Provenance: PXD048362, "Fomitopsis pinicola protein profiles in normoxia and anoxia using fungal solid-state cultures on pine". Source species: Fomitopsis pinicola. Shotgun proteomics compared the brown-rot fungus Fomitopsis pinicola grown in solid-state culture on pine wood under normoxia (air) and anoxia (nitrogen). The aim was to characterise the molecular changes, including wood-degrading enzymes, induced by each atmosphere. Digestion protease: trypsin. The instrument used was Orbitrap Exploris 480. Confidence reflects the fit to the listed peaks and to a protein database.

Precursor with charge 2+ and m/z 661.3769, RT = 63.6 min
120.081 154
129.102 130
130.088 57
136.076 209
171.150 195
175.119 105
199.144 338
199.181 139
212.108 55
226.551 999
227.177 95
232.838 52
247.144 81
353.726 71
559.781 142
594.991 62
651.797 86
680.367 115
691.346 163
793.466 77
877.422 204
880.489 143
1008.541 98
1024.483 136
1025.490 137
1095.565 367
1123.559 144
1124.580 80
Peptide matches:
1. ILSGASLTLAYGR (prob. 0.99)
PTMs: none
Theoretical neutral mass: 1320.7402 Da
Precursor mass error: -0.7 ppm
Share of listed intensity explained: 29%
Bond coverage: 6 of 12
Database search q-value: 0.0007
Residues whose order the peaks leave open: G4-A5, T8-G12
Peak assignments:
y11: 1095.565
Imm-Y: 136.076
y8: 880.489
a2: 199.181
y6: 680.367
y1: 175.119
y10: 1008.541
b2: 227.177
y7: 793.466